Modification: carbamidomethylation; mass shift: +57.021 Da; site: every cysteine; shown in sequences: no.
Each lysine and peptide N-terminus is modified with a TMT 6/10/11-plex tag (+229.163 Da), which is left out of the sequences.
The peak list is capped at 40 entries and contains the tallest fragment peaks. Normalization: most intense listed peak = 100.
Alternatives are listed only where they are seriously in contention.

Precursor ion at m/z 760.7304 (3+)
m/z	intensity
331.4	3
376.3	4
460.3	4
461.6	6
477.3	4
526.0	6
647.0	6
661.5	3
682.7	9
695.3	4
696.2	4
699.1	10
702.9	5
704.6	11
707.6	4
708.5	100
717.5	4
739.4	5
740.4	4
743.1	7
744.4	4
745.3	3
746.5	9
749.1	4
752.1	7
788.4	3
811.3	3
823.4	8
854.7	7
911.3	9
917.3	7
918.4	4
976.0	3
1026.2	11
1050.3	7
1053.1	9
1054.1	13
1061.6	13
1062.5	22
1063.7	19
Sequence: TEISGAEIAEEMEKER, 0.99
Theoretical neutral mass: 2279.1721 Da | Bonds covered: 7 of 15 | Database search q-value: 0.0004 | Protein: Arf-GAP with SH3 domain, ANK repeat and PH domain-containing protein 2 (ASAP2, O43150) | Location: 176-191 | Taxon: Homo sapiens | Measured neutral mass: 2279.169 Da | Residues whose order the peaks leave open: T1-E2, S4-G5, I8-E10, E11-E13, K14-R16
Explained peaks: b2 460.3, y6^2 526.0, y3 661.5, y9^2 682.7, b5 717.5, b6 788.4, y13^2 854.7, y14^2 911.3, b7 917.3, b7+i 918.4

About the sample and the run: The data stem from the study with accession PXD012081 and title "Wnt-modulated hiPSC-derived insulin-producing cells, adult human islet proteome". The material is from Homo sapiens. The sample: run type: fraction series; material: hiPSC-derived pancreatic endocrine cells and adult pancreatic islets (mixed in TMT pool); extract: basic pH reversed-phase peptide fraction. The digesting enzyme was trypsin. Fragment spectra were generated by CID and measured on Orbitrap Fusion. Fragments were measured at unit resolution, so match them within 0.5 m/z.